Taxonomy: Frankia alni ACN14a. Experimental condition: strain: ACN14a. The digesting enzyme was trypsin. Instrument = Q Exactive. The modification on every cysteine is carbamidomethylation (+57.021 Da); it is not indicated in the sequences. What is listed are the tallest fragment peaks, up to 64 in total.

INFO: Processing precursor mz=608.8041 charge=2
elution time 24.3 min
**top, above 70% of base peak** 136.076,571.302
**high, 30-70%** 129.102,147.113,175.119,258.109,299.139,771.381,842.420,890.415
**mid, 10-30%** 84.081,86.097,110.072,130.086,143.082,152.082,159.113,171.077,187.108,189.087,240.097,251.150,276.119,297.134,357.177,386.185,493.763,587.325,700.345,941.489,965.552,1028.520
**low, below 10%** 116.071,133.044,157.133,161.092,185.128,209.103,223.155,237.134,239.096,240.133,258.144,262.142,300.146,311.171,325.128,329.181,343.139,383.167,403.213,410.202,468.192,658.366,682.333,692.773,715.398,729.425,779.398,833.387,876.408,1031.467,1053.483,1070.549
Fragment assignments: 175.12 is y1, 403.21 is y3, 571.30 is y5, 700.35 is y6, 771.38 is y7, 842.42 is y8, 941.49 is y9, 1028.52 is y10, 189.09 is b2, 276.12 is b3, 386.19 is y3-NH3, 682.33 is y6-H2O, 171.08 is b2-H2O, 258.11 is b3-H2O, 357.18 is b4-H2O, 161.09 is a2, 240.13 is internal-SVA-H2O, 258.14 is internal-SVA, 329.18 is internal-SVAA
Candidate sequences:
* STSVAAEPAPMR [very strong]
Modified residues: none
Bonds covered: 8 of 11
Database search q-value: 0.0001
Protein: Zinc finger CGNR domain-containing protein (FRAAL5391, Q0RET2)
Location: 2-13
Species: Frankia alni